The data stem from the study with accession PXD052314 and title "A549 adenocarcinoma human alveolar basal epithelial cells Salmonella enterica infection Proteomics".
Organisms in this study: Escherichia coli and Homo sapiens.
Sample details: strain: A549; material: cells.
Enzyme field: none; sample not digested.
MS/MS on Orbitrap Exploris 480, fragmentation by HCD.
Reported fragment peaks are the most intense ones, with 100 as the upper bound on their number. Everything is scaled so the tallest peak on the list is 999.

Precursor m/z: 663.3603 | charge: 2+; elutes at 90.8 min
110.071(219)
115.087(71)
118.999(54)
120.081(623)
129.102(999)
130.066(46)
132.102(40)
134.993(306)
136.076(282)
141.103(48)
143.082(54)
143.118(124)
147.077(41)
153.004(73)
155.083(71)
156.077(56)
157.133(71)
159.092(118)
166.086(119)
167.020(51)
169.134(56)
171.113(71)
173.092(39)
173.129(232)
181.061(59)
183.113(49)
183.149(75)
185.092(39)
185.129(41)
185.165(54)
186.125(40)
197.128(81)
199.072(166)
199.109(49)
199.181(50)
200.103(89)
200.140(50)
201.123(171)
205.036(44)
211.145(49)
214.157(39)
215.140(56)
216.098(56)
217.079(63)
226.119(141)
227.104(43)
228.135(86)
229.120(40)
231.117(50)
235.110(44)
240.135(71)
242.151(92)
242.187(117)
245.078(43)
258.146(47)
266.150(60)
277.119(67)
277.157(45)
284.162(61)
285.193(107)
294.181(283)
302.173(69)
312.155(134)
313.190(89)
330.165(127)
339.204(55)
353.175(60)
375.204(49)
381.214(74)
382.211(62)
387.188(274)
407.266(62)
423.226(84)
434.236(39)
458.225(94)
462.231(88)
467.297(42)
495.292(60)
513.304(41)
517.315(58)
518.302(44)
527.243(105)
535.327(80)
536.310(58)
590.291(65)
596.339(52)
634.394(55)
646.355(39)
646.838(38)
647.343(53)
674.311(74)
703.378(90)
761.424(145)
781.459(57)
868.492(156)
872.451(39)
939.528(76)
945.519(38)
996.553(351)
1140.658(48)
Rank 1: (ac)-SSLGASFVQIKF
Match probability: 0.99
Competing matches: n/a
Mods: acetylation on the N-terminus
Matched intensity: 35%
Bond coverage: 10 of 11
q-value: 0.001
Source protein: Mitogen-activated protein kinase kinase kinase 20 (MAP3K20, Q9NYL2)
Location: 2-13
Organism: Homo sapiens
Measured neutral mass: 1324.706 Da
Fragment annotation:
166.09  y1
294.18  y2
407.27  y3
535.33  y4
634.39  y5
781.46  y6
868.49  y7
939.53  y8
996.55  y9
217.08  b2
330.17  b3
387.19  b4
458.23  b5
277.16  y2-NH3
517.32  y4-H2O
518.30  y4-NH3
199.07  b2-H2O
312.16  b3-H2O
527.24  b6-H2O
674.31  b7-H2O
302.17  a3
216.10  internal-GAS
240.14  internal-SLG-H2O
242.15  internal-LGA
258.15  internal-SLG
375.20  internal-FVQ
120.08  immonium F